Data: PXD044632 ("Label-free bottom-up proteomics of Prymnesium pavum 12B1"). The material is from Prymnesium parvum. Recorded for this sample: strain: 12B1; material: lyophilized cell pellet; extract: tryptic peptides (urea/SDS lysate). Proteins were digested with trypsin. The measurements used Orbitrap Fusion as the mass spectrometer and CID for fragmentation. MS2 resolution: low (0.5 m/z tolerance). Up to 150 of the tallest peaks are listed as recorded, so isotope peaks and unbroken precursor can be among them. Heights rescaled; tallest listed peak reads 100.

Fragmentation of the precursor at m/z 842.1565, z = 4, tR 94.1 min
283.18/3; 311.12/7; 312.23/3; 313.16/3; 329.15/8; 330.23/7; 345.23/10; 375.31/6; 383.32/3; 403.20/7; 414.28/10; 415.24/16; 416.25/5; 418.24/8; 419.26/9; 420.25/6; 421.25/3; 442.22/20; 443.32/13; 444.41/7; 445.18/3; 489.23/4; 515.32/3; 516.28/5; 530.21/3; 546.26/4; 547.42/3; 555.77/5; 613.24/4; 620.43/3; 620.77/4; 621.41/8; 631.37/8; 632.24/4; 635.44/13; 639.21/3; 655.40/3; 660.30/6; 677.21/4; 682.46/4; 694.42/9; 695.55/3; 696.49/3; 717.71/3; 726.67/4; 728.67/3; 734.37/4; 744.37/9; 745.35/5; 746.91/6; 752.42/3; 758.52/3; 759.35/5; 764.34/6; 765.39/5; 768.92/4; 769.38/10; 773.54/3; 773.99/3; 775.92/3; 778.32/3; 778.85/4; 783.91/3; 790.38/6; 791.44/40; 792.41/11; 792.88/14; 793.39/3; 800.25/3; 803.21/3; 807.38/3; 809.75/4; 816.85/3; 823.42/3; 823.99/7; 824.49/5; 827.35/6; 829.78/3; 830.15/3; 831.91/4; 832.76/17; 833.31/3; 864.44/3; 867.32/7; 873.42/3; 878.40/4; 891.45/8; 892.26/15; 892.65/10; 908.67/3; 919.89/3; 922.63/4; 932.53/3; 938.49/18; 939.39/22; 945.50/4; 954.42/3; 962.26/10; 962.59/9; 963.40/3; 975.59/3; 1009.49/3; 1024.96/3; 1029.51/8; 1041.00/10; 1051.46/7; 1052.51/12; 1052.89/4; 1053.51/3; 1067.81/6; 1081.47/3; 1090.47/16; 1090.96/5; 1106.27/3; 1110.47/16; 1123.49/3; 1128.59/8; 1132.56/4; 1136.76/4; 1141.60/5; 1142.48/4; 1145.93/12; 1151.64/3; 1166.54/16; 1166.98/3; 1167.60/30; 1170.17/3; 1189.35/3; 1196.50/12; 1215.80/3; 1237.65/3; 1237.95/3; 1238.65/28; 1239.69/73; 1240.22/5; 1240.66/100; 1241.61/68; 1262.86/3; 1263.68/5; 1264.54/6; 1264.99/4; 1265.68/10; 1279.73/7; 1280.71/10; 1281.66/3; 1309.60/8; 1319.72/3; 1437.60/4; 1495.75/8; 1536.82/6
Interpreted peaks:
m/z 635.44: y7
m/z 734.37: y8
m/z 791.44: y9
m/z 962.26: y11
m/z 1132.56: y13
m/z 792.88: y18(2+)
m/z 1128.59: y25(2+)
m/z 823.42: b8
m/z 1009.49: b9
m/z 1110.47: b10
m/z 1264.54: b12
m/z 891.45: b17(2+)
m/z 1145.93: b23(2+)
m/z 414.28: y5-NH3
m/z 792.41: y9 isotope
Best match: TPGHPEFGWTPGVESTTGPLGQGIGNGVGM[Oxidation]AAAAK
Confidence: 90%
Also possible: none found
Mods: oxidation on M30; Calculated monoisotopic mass: 3364.6146 Da; Precursor error: -5.3 ppm; Explained intensity: 14%; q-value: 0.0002; Organism: Prymnesium parvum; Measured neutral mass: 3364.597 Da